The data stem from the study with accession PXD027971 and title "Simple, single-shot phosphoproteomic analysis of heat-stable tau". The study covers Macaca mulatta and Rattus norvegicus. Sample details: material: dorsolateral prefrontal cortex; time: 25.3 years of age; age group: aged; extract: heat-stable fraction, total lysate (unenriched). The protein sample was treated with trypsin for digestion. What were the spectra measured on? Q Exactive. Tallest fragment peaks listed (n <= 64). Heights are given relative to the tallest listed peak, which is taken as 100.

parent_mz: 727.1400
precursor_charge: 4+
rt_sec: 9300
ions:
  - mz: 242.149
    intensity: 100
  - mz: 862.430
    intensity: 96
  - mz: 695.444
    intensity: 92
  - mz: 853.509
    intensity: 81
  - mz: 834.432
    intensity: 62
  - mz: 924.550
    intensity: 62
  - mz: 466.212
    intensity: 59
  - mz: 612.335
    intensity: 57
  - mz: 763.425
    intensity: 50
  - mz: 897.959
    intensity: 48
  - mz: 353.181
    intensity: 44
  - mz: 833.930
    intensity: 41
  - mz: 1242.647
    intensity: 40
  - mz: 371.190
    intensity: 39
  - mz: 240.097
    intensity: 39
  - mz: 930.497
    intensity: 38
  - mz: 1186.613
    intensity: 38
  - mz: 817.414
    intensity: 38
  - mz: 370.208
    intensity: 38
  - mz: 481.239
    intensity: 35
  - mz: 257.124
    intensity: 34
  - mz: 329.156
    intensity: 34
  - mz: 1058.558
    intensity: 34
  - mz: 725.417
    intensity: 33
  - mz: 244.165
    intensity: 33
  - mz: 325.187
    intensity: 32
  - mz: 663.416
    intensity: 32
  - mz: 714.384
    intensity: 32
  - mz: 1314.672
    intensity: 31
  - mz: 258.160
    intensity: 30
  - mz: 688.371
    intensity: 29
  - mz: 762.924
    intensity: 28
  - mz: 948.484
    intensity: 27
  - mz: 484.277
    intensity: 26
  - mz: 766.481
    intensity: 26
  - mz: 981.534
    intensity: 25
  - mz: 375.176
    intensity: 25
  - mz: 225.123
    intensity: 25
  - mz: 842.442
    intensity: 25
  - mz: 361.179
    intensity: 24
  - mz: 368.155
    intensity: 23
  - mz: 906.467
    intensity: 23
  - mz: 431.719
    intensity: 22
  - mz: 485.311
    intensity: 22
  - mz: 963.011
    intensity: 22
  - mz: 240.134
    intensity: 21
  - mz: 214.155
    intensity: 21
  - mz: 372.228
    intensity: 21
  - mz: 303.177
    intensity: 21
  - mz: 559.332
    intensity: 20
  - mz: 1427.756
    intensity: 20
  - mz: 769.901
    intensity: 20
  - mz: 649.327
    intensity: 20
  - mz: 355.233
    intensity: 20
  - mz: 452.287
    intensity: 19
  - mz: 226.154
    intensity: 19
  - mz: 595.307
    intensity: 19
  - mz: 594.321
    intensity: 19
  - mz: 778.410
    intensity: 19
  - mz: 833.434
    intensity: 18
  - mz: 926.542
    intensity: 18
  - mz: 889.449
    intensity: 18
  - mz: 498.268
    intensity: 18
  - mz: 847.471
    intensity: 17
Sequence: LQLEQIQQLQQQLQQQLEEQKQR - very high
Modified residues: none | Chemical formula: C123H209N39O42 | Calculated monoisotopic mass: 2904.5417 Da | Intensity explained: 52% | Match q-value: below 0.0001 | Neutral mass: 2904.531 Da | Order taken from the database: L1-Q2, Q20-K21, Q22-R23
Marked peaks:
303.177 y2
559.332 y4
688.371 y5
817.414 y6
930.497 y7
1058.558 y8
1186.613 y9
1314.672 y10
1427.756 y11
714.384 y11^2
778.410 y12^2
842.442 y13^2
906.467 y14^2
963.011 y15^2
242.149 b2
355.233 b3
484.277 b4
612.335 b5
725.417 b6
981.534 b8
649.327 y10-NH3^2
769.901 y12-NH3^2
833.434 y13-H2O^2
833.930 y13-NH3^2
897.959 y14-NH3^2
225.123 b2-NH3
594.321 b5-H2O
595.307 b5-NH3
214.155 a2
257.124 QQ internal
353.181 QLE-H2O internal
370.208 QIQ internal
371.190 QLE internal
498.268 QIQQ internal
834.432 y13-NH3^2+i